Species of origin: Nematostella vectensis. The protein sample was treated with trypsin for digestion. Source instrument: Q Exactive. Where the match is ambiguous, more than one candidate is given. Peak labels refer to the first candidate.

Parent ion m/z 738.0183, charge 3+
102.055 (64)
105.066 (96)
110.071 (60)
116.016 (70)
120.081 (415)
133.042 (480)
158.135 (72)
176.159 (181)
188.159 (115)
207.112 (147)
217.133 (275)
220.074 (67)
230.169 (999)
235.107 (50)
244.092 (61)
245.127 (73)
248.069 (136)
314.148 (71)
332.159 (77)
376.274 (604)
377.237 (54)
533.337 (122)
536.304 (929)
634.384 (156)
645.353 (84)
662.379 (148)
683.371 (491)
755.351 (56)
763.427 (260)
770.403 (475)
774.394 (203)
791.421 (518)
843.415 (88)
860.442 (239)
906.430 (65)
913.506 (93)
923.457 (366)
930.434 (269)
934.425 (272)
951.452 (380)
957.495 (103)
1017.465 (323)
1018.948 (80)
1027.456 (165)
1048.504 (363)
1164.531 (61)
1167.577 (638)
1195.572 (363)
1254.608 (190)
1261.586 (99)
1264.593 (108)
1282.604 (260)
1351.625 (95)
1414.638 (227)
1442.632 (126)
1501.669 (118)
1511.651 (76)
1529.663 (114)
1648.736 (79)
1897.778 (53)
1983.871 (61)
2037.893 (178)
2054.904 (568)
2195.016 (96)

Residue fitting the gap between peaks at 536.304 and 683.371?
Difference 147.067, in line with phenylalanine (F) (residue mass 147.068).

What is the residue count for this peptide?
Length: 13 residues.

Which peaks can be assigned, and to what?
y1 +K[+229.1629] (376.274); y2 +C[+57.0215] (536.304); y3 +F (683.371); y4 +S (770.403); y5 +C[+57.0215] (930.434); y6 +S (1017.465); y7 +F (1164.531); y8 +P (1261.586); b1 +[+229.1629]-F (377.237); b2 +R (533.337); b3 +E (662.379); b4 +E (791.421); b5 +C[+57.0215] (951.452); b6 +P (1048.504); b7 +F (1195.572); b8 +S (1282.604); b9 +C[+57.0215] (1442.632); b10 +S (1529.663); b3-NH3 (645.353); b4-NH3 (774.394); b5-NH3 (934.425); b8-H2O (1264.593); b10-H2O (1511.651); a3 (634.384); a4 (763.427); a5 (923.457); a7 (1167.577); a8 (1254.608); a9 (1414.638); a10 (1501.669); FS-CO internal (207.112); PF-CO internal (217.133); SC[+57.0215]-CO internal (220.074); FS internal (235.107); PF internal (245.127); SC[+57.0215] internal (248.069); PFS-H2O internal (314.148); PFS internal (332.159); Imm-E (102.055); Imm-F (120.081); Imm-C(cam) (133.042); cleaved tag (230.169)

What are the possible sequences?
[+229.1629]-FREEC[+57.0215]PFSC[+57.0215]SFC[+57.0215]K[+229.1629]
Reliability: almost certain

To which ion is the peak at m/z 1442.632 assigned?
What appears at m/z 1442.632 is b9, namely the first 9 residues (FREECPFSC), charge 1+.